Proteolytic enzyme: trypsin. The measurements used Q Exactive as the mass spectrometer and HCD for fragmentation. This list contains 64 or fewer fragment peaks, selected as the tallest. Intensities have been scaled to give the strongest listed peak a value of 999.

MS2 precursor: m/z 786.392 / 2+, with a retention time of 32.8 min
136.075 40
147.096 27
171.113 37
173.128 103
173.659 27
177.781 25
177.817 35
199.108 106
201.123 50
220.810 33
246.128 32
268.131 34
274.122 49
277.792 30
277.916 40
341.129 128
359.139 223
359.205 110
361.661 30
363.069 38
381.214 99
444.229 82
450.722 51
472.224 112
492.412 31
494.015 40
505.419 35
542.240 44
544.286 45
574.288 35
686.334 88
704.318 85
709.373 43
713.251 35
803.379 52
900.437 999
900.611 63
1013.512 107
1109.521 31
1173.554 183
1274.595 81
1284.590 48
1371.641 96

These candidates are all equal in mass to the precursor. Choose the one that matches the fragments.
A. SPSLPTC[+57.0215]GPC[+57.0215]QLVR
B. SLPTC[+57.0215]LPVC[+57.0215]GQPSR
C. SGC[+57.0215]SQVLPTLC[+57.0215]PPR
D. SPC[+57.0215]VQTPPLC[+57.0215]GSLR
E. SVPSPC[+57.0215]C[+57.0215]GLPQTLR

It's B: SLPTC[+57.0215]LPVC[+57.0215]GQPSR.

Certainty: 99%
Fragment ions:
171.113 internal PT-CO
173.128 a2
199.108 internal PT
201.123 b2
246.128 internal C[+57.0215]L-CO
274.122 internal C[+57.0215]L
341.129 internal PTC[+57.0215]-H2O
359.139 internal PTC[+57.0215]
359.205 y3
381.214 b4-H2O
450.722 y8(2+)
472.224 internal LPTC[+57.0215]
542.240 internal PVC[+57.0215]GQ
544.286 y5
686.334 y12(2+)
704.318 y6
803.379 y7
900.437 y8
1013.512 y9
1173.554 y10
1274.595 y11
1371.641 y12